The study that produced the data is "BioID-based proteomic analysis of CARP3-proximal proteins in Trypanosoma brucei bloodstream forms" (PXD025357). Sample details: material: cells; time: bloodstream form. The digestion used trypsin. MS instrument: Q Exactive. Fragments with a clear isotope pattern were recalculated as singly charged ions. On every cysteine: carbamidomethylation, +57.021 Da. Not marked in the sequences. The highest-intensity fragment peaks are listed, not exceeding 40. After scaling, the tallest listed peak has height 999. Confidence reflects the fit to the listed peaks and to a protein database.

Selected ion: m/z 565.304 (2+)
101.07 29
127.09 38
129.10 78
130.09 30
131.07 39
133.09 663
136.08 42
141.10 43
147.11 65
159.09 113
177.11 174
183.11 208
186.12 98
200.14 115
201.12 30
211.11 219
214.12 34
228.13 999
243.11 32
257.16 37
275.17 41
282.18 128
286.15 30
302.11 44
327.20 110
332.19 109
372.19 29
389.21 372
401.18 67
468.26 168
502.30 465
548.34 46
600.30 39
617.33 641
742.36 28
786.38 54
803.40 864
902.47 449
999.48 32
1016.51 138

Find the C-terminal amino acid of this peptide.
Lysine, K.

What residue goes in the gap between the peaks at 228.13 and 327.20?
The residue matching the gap of 99.07 is valine (V), residue mass 99.07.

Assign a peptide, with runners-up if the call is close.
LNVWDIGGQK (confident, 99%)

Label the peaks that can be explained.
ion	m/z
y1	147.11
y2	275.17
y3	332.19
y4	389.21
y5	502.30
y6	617.33
y7	803.40
y8	902.47
y9	1016.51
b2	228.13
b3	327.20
y1-H2O	129.10
y1-NH3	130.09
y2-H2O	257.16
y4-NH3	372.19
y6-NH3	600.30
y7-NH3	786.38
b2-NH3	211.11
a2	200.14
int. NV-CO	186.12
int. NV	214.12
int. GGQ	243.11
int. VW	286.15
int. WD	302.11
int. VWD	401.18
Imm-Q	101.07
Imm-W	159.09

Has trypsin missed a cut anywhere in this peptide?
None present.

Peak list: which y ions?
y1, y2, y3, y4, y5, y6, y7, y8 and y9.

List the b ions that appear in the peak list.
b2 and b3.

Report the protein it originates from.
ADP-ribosylation factor-like protein 3 (Tb03.25B21.123, Q57XJ5), residues 62 to 71.